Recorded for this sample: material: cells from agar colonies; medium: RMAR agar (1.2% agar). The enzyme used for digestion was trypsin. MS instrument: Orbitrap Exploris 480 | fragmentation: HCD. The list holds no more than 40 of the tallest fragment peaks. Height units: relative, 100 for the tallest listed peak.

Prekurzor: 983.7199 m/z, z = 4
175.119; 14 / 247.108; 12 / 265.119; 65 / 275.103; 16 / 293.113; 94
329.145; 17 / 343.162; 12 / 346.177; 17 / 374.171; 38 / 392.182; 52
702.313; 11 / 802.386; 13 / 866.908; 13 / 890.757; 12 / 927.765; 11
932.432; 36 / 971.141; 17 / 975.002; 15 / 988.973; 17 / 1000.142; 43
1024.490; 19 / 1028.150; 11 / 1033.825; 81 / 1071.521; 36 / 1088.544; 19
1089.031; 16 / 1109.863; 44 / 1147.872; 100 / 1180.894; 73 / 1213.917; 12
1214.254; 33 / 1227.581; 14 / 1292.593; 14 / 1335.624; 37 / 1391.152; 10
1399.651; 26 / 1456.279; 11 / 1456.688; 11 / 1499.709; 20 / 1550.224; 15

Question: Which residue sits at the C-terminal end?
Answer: The residue is arginine (R).

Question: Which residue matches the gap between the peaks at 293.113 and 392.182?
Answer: Here the gap is 99.069, a match for valine (V) with its residue mass of 99.068.

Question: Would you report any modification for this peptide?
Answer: No reportable modification.

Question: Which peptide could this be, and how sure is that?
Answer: EYVVNDLTSLQSEYDKAIMESNATNEELVEARDR
Estimated probability: 99%

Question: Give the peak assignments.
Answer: 1147.872 = y30+++, 293.113 = b2, 1033.825 = y27+++, 1180.894 = y31+++, 265.119 = a2, 392.182 = b3, 1109.863 = y29+++, 1000.142 = y26+++, 374.171 = b3-H2O, 1335.624 = y23++, 932.432 = y16++, 1071.521 = y28+++, 1214.254 = y32+++ isotope, 1399.651 = y24++, 1499.709 = y26++, 1024.490 = y18++, 1088.544 = y19++, 971.141 = y25+++, 329.145 = internal VND, 988.973 = y17++, 275.103 = b2-H2O, 1550.224 = y27++, 1227.581 = y21++, 175.119 = y1, 1292.593 = b23-NH3++, 802.386 = y14++, 866.908 = y15++, 343.162 = internal NDL, 1213.917 = y32+++, 890.757 = y23+++, 702.313 = b6-H2O

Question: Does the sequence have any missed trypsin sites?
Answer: 2, C-terminal to K16 and R32.

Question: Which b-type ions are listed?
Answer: b2 and b3.